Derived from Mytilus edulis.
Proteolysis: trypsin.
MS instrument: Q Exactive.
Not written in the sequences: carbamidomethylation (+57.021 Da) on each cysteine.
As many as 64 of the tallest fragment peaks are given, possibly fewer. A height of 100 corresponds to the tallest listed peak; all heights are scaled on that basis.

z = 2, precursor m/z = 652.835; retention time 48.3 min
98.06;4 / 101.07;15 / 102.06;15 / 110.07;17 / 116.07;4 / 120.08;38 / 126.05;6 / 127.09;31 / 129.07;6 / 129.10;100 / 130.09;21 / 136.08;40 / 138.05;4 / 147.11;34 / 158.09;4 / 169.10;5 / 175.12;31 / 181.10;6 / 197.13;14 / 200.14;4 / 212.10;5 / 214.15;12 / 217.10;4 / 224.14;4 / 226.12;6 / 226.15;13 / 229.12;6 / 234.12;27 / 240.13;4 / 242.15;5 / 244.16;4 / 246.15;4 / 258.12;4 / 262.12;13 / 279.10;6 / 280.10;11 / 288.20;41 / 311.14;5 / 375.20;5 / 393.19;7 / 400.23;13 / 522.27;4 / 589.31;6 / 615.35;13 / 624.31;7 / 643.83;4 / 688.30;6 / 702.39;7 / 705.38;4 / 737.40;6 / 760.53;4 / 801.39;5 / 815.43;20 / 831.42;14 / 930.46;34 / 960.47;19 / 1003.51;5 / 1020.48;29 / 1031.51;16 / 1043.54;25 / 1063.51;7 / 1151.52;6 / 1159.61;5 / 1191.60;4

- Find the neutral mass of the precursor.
  1303.655 Da, from (m/z − 1.00728) × 2.

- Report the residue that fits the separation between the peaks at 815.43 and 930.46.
  Subtraction gives 115.03, which matches the residue mass of aspartate (D) (115.03).

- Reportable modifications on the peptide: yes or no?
  None to report.

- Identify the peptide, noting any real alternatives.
  NFLDAESKPQR
Confidence: 0.99

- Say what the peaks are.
  101.07 is imm Q, 102.06 is imm E, 120.08 is imm F, 158.09 is y1-NH3+, 175.12 is y1+, 234.12 is a2+, 262.12 is b2+, 375.20 is b3+, 400.23 is y3+, 522.27 is y9++, 615.35 is y5+, 643.83 is prec-H2O++, 815.43 is y7+, 930.46 is y8+, 1043.54 is y9+

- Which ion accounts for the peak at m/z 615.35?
  Identity of m/z 615.35: y5+ - the last 5 residues (SKPQR), charge 1+.

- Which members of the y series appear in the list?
  y1, y3, y5, y7, y8 and y9.

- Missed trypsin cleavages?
  Count: 0.